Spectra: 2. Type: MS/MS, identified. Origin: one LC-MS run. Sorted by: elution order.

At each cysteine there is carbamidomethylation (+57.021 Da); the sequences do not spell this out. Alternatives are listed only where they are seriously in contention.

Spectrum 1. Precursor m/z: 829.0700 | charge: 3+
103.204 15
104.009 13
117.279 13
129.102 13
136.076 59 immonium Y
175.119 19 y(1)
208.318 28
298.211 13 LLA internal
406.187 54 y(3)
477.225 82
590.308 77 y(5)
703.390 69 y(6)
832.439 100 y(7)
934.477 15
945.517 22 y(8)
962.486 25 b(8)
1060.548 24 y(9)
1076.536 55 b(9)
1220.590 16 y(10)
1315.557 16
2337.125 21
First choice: YAELRDTINTSCDIELLAACR picked at isotope +1
Reliability: secure
Chemical formula: C103H170N30O37S2
Bond coverage: 10 of 20

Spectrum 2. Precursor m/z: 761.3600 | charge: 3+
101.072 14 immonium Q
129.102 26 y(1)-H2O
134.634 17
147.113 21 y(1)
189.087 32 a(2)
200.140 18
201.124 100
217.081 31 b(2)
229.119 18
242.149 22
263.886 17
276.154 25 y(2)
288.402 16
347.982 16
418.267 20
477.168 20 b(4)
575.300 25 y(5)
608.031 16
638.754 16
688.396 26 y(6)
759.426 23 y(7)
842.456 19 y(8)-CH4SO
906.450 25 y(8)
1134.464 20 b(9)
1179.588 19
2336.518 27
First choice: SEMEKWVEDIQM[Oxidation]AIDLAEK picked at isotope +1
Reliability: probable
Runners-up: SEMEKWVEDIQ[Deamidated]M[Oxidation]AIDLAEK, outside chance
Chemical formula: C98H157N23O35S2
Bond coverage: 9 of 18

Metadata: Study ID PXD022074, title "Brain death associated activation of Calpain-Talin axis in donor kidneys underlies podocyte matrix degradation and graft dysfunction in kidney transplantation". The biological source of the sample is Homo sapiens. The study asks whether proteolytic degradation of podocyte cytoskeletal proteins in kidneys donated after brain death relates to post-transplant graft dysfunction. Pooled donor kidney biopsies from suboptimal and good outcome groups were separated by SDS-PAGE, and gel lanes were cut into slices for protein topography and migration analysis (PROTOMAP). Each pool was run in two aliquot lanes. The digest was prepared with trypsin. The instrument in this experiment was Q Exactive HF.